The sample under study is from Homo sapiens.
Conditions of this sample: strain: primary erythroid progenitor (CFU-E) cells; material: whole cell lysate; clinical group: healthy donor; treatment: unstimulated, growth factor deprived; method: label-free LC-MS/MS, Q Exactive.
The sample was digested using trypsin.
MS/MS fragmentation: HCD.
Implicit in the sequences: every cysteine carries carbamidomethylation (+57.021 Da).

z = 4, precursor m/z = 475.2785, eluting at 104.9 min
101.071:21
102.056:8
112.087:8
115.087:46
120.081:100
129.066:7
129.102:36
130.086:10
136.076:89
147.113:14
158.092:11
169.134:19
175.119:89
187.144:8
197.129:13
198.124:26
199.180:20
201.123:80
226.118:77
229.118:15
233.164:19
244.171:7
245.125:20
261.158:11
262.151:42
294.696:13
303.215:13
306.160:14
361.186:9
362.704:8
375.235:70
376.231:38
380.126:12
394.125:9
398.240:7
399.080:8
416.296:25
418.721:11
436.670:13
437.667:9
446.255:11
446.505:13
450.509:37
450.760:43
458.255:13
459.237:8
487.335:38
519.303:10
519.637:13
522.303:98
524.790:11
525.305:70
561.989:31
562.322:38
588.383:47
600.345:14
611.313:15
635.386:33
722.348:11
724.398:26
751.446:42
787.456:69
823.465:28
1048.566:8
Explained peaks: y1 (175.119) | y2 (303.215) | y3 (416.296) | y4 (487.335) | y4^2 (244.171) | y5 (588.383) | y5^2 (294.696) | y6 (751.446) | y6^2 (376.231) | y13^2 (787.456) | y13^3 (525.305) | y15^3 (600.345) | y15^4 (450.509) | b2 (197.129) | b9 (1048.566) | b9^2 (524.790) | y1-17 (158.092) | a2 (169.134) | internal PERLD (611.313) | internal PERLDL (724.398) | Imm-Q (101.071) | Imm-E (102.056) | Imm-R-17 (112.087) | Imm-Y (136.076) | y15^4 13C (450.760)
Candidates, best first:
1. VPQPERLDLVYTALKR	99%
Modified residues: none; Elemental formula: C86H144N24O24; Share of listed intensity explained: 43%; From protein: Rho family-interacting cell polarization regulator 1 (RIPOR1, Q6ZS17); Order not fixed by the main ion series: P4-L9